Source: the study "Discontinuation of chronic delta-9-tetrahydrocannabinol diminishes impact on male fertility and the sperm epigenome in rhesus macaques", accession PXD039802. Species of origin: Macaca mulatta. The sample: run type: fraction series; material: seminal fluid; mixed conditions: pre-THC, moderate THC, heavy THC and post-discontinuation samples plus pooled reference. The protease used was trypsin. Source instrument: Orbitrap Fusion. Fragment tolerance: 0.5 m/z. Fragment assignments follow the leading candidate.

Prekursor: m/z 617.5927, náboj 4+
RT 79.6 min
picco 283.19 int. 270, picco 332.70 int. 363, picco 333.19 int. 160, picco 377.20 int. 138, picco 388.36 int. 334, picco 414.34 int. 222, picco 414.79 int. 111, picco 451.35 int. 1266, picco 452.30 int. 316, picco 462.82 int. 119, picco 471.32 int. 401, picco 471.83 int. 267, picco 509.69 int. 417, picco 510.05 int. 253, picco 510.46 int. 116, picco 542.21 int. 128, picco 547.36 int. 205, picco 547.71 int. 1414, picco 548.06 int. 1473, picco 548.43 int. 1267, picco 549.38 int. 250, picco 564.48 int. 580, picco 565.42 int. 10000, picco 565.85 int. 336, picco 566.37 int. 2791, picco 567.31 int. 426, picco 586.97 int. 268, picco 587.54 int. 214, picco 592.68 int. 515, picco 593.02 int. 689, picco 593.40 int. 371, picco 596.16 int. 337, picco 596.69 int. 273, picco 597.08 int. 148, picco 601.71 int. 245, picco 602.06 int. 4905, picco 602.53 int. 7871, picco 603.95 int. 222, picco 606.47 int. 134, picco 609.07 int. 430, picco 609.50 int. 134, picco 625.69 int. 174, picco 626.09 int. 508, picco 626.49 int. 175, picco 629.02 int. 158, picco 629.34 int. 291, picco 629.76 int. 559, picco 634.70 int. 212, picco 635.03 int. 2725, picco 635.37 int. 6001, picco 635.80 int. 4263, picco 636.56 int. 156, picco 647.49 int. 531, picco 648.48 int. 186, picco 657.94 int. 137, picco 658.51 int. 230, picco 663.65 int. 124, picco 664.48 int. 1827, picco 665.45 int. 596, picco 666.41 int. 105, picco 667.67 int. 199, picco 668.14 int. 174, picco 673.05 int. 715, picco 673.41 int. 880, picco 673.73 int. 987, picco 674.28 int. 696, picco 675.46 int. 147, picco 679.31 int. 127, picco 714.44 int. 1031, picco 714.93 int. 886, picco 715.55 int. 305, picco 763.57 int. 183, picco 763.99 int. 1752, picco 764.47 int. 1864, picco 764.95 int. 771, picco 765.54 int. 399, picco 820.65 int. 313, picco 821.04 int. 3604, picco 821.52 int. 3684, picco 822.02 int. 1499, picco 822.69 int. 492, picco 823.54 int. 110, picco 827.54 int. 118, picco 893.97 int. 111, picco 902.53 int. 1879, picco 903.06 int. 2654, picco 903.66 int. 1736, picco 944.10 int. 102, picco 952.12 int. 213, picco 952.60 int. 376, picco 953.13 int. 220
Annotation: 451.35 y1 +K(tmtpro) | 565.42 y2 +N | 664.48 y3 +V | 593.40 b8++ | 714.44 b10++ +EL | 763.99 b11++ +V | 821.04 b12++ +N | 902.53 b13++ +Y | 952.12 b14++ +V | 548.43 y2-NH3 | 452.30 y1 13C | 549.38 y2-NH3 13C | 665.45 y3 13C
Possible peptides:
* (tmtpro)-PSFHPLSDELVNYVNK(tmtpro) | 0.99
Calculated monoisotopic mass: 2466.3404 Da; Mass error: +0.5 ppm; Backbone bonds with an ion: 7 of 15; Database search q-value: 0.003; Neutral mass: 2466.342 Da; Stretches of unproven order: P1-D8, E9-L10